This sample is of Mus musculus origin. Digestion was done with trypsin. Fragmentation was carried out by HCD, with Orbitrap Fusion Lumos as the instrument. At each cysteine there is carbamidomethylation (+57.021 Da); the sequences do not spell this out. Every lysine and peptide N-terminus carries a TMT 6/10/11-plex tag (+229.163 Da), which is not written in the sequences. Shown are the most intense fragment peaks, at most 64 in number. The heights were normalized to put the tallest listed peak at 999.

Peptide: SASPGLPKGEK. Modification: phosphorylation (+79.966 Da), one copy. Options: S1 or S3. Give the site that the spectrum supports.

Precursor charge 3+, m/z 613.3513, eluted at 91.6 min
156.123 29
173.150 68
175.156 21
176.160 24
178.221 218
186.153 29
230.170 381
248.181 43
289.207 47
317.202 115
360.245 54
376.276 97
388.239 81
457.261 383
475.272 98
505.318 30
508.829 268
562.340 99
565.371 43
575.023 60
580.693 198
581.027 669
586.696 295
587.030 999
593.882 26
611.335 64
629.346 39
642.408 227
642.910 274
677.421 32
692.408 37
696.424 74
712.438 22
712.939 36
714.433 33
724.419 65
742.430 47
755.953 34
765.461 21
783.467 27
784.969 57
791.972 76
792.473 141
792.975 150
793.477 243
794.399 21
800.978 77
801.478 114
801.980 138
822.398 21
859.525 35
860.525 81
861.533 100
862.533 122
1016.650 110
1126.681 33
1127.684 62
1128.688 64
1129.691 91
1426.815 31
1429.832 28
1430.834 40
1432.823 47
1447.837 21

S3 bears the modification, and the peptide is SAS(ph)PGLPKGEK. The observation of b1 at 317.202 and b2 at 388.239 is consistent with S3 and inconsistent with S1.

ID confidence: confident, 99%
Fragment annotation:
| m/z | ion |
|---|---|
| 230.170 | cleaved tag |
| 289.207 | a1 |
| 317.202 | b1 |
| 360.245 | a2 |
| 376.276 | y1 |
| 388.239 | b2 |
| 457.261 | b3-98 |
| 505.318 | y2 |
| 508.829 | y5^2+ |
| 562.340 | y3 |
| 565.371 | y6^2+ |
| 580.693 | prec-98^3+ |
| 593.882 | y7^2+ |
| 611.335 | b5-98 |
| 642.408 | y8^2+ |
| 642.910 | y8^2+ M+1 |
| 712.438 | y10-98^2+ |
| 712.939 | y10-98^2+ M+1 |
| 724.419 | b6-98 |
| 794.399 | a6 |
| 822.398 | b6 |
| 1016.650 | y5 |